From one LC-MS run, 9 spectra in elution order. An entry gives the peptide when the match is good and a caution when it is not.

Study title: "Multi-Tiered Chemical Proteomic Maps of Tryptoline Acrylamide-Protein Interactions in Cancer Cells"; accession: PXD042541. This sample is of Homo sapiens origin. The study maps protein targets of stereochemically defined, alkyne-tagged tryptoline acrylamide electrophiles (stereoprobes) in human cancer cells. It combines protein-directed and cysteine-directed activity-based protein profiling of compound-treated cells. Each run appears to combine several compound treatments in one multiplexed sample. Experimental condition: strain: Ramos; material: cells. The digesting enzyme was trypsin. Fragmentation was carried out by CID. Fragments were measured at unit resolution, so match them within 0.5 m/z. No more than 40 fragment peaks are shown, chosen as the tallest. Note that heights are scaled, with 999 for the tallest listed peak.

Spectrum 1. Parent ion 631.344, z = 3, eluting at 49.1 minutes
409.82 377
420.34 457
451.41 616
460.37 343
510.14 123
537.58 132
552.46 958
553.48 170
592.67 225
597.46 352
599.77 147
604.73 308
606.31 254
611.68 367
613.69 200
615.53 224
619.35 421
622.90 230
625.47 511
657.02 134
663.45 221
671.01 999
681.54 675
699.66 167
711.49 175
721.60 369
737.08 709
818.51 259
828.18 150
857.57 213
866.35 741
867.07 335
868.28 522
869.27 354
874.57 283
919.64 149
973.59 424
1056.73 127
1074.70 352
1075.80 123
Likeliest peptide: [TMTpro]-N[Deamidated]FGSYVTHETK[TMTpro], probability 98%
Elemental formula: C73[13C]14H132N16[15N]4O26
Theoretical neutral mass: 1890.9973 Da
Interpreted peaks: 451.41 [y1] | 552.46 [y2] | 681.54 [y3] | 818.51 [y4] | 409.82 [y4++] | 919.64 [y5] | 460.37 [y5++] | 510.14 [y6++] | 737.08 [y10++] | 420.34 [b1] | 711.49 [b4] | 874.57 [b5] | 973.59 [b6] | 1074.70 [b7] | 671.01 [b9++] | 721.60 [b10++] | 606.31 [b8++ or b3-H2O] | 663.45 [y9++ or y3-H2O] | 625.47 [prec-H2O+++] | 553.48 [y2 isotope] | 1075.80 [b7 isotope]

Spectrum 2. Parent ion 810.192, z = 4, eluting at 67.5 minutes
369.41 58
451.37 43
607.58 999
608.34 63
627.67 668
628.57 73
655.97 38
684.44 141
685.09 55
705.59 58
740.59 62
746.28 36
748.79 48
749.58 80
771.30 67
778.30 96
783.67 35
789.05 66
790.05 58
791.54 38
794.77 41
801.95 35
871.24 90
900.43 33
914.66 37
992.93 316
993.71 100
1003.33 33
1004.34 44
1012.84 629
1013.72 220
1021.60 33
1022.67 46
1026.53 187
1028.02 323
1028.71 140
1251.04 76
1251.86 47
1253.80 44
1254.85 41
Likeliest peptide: [TMTpro]-K[TMTpro]PTYDPVSEDQDPLSSDFK[TMTpro]R as its M+1 isotope, probability 95%
Elemental formula: C125[13C]21H229N29[15N]6O46
Theoretical neutral mass: 3235.7183 Da
Interpreted peaks: 1253.80 [y8] | 627.67 [y8++] | 685.09 [y9++] | 914.66 [y13++] | 1012.84 [y15++] | 369.41 [b1++] | 655.97 [b6++] | 705.59 [b7++] | 992.93 [b12++] | 1026.53 [y6-NH3] | 607.58 [y2 or b5++] | 871.24 [b10++ or y12++] | 1254.85 [y8 isotope]

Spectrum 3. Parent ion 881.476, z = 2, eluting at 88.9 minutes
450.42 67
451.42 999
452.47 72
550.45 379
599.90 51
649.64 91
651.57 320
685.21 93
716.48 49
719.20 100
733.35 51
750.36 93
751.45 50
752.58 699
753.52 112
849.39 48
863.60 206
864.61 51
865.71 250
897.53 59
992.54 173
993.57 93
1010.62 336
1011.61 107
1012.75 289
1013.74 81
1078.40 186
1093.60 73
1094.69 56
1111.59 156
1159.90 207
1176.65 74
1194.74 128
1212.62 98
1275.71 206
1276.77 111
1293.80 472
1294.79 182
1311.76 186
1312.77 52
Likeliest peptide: DTNGSQFFITTVK[TMTpro], probability 99%
Elemental formula: C73[13C]7H125N17[15N]2O25
Theoretical neutral mass: 1760.9270 Da
Interpreted peaks: 451.42 [y1] | 550.45 [y2] | 651.57 [y3] | 752.58 [y4] | 865.71 [y5] | 1012.75 [y6] | 1159.90 [y7] | 716.48 [y10++] | 750.36 [b7] | 897.53 [b8] | 1010.62 [b9] | 1111.59 [b10] | 1212.62 [b11] | 1311.76 [b12] | 733.35 [b7-NH3] | 992.54 [b9-H2O] | 1093.60 [b10-H2O] | 1194.74 [b11-H2O] | 1293.80 [b12-H2O] | 452.47 [y1 isotope] | 751.45 [b7 isotope] | 753.52 [y4 isotope] | 1011.61 [b9 isotope] | 1013.74 [y6 isotope] | 1294.79 [b12-H2O isotope] | 1312.77 [b12 isotope]

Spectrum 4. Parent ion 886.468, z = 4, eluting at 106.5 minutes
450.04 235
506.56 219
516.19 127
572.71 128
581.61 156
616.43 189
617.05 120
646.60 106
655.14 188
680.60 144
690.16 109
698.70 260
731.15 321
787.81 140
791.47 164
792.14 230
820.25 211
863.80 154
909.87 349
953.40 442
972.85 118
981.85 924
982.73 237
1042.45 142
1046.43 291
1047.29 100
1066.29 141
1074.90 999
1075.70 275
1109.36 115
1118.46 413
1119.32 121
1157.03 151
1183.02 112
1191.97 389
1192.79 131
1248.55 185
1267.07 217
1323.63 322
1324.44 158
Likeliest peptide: K[TMTpro]NTDSVVIFSGEGSDELTQGYIYFHK[TMTpro], probability 98%
Elemental formula: C148[13C]14H246N34[15N]4O50
Theoretical neutral mass: 3541.8226 Da
Interpreted peaks: 450.04 [y4++] | 506.56 [y5++] | 616.43 [y7++] | 680.60 [y8++] | 731.15 [y9++] | 909.87 [y12++] | 953.40 [y13++] | 981.85 [y14++] | 1046.43 [y15++] | 1074.90 [y16++] | 1118.46 [y17++] | 1191.97 [y18++] | 1248.55 [y19++] | 581.61 [b8++] | 698.70 [b10++] | 791.47 [b12++] | 820.25 [b13++] | 863.80 [b14++] | 1042.45 [b17++] | 1157.03 [b19++] | 1267.07 [b21++] | 1323.63 [b22++] | 655.14 [b9++ or y14+++]

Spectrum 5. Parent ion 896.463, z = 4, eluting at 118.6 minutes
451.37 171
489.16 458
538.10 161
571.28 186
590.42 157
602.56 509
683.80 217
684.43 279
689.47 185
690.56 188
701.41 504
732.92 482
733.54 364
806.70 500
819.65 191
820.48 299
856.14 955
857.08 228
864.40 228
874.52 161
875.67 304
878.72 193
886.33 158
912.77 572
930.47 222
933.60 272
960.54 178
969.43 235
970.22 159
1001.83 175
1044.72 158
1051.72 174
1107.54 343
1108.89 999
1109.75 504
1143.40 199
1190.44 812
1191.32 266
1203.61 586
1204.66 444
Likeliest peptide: [TMTpro]-GLDVEDVK[TMTpro]FVINYDYPNSSEDYVHR as its M+1 isotope, probability 90%
Elemental formula: C149[13C]14H243N35[15N]4O51
Theoretical neutral mass: 3580.7971 Da
Interpreted peaks: 1203.61 [y10] | 602.56 [y10++] | 683.80 [y11++] | 590.42 [b3] | 933.60 [b6] | 732.92 [b8++] | 806.70 [b9++] | 856.14 [b10++] | 912.77 [b11++] | 969.43 [b12++] | 1108.89 [b14++] | 1190.44 [b15++] | 960.54 [b12-H2O++] | 689.47 [b4 or y5] | 1204.66 [y10 isotope]

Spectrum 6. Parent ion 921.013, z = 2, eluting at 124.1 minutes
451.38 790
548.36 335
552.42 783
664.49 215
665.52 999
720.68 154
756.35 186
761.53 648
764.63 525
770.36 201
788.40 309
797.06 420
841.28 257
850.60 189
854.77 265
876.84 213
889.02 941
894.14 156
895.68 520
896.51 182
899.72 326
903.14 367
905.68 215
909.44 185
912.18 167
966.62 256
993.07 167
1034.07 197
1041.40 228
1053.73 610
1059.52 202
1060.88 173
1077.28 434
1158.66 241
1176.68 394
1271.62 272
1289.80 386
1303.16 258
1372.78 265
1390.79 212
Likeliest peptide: TFAPEEISAMVLTK[TMTpro], probability 99%
Elemental formula: C77[13C]7H138N16[15N]2O25S
Theoretical neutral mass: 1839.9977 Da
Interpreted peaks: 451.38 [y1] | 552.42 [y2] | 665.52 [y3] | 764.63 [y4] | 895.68 [y5] | 966.62 [y6] | 1053.73 [y7] | 761.53 [y11++] | 797.06 [y12++] | 788.40 [b7] | 1176.68 [b11] | 1289.80 [b12] | 1390.79 [b13] | 770.36 [b7-H2O] | 1059.52 [b10-H2O] | 1158.66 [b11-H2O] | 1271.62 [b12-H2O] | 1372.78 [b13-H2O] | 912.18 [prec-H2O++] | 896.51 [y5 isotope]

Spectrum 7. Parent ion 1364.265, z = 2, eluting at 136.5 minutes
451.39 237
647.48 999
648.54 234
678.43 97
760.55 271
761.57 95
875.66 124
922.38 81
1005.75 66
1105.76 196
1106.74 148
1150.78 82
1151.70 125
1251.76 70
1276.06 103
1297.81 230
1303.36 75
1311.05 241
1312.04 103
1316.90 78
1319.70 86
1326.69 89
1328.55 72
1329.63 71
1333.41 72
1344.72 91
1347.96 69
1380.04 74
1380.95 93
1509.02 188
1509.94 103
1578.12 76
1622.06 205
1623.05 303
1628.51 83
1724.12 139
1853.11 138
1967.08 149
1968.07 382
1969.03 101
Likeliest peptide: [TMTpro]-LFLNETQTQEITEDIPVK[TMTpro] as its M+1 isotope, probability 65%; [TMTpro]-LFLN[Deamidated]ETQTQEITEDIPVK[TMTpro], probability 20%; [TMTpro]-LFLNETQTQ[Deamidated]EITEDIPVK[TMTpro], probability 15%
Interpreted peaks under the best match: 451.39 [y1] | 647.48 [y3] | 760.55 [y4] | 875.66 [y5] | 1105.76 [y7] | 1347.96 [y9] | 678.43 [b3] | 1150.78 [b7] | 1251.76 [b8] | 1509.02 [b10] | 1622.06 [b11] | 1967.08 [b14] | 1005.75 [b6-NH3] | 648.54 [y3 isotope] | 761.57 [y4 isotope] | 1106.74 [y7 isotope] | 1509.94 [b10 isotope]

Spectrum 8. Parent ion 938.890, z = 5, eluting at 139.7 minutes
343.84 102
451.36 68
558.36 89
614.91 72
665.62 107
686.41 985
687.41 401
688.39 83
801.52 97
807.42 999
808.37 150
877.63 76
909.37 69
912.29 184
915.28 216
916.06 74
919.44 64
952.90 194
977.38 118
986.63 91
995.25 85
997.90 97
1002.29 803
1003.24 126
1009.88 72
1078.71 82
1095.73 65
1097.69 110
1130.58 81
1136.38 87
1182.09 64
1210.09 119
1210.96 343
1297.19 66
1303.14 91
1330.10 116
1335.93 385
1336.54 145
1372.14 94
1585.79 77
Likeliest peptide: [TMTpro]-SLAANLQLLTQGQSEQK[TMTpro]PLILTEDDDEDDDVPEGVER as its M+1 isotope, probability 60%
Interpreted peaks: 686.41 [y6] | 343.84 [y6++] | 1130.58 [y10] | 1136.38 [y20++] | 614.91 [b9++] | 1330.10 [b10] | 665.62 [b10++] | 1210.09 [b17++] | 1097.69 [b8-H2O] | 558.36 [b3-H2O or b8++] | 1372.14 [b20++ or y34+++] | 687.41 [y6 isotope]

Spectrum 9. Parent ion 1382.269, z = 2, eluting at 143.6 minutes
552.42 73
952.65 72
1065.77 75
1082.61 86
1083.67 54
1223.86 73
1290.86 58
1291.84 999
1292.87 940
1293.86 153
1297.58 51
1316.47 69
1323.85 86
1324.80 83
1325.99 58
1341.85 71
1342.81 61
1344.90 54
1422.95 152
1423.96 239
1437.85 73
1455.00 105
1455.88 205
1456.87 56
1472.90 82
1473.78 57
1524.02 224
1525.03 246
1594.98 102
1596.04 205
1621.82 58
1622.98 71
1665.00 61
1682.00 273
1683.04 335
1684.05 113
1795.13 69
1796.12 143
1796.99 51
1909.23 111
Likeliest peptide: LNSNTQVVLLSATMPSDVLEVTK[TMTpro], probability 90%
Elemental formula: C114[13C]7H208N28[15N]2O40S
Theoretical neutral mass: 2762.5060 Da
Interpreted peaks: 552.42 [y2] | 1291.84 [y9] | 1422.95 [y10] | 1524.02 [y11] | 1594.98 [y12] | 1682.00 [y13] | 1795.13 [y14] | 1082.61 [b10] | 1341.85 [b13] | 1472.90 [b14] | 1665.00 [y13-NH3] | 952.65 [b9-NH3] | 1065.77 [b10-NH3] | 1223.86 [b12-NH3] | 1323.85 [b13-H2O] | 1455.00 [b14-H2O] | 1455.88 [b14-NH3] | 1083.67 [b10 isotope] | 1292.87 [y9 isotope] | 1342.81 [b13 isotope] | 1456.87 [b14-NH3 isotope] | 1473.78 [b14 isotope] | 1525.03 [y11 isotope] | 1683.04 [y13 isotope]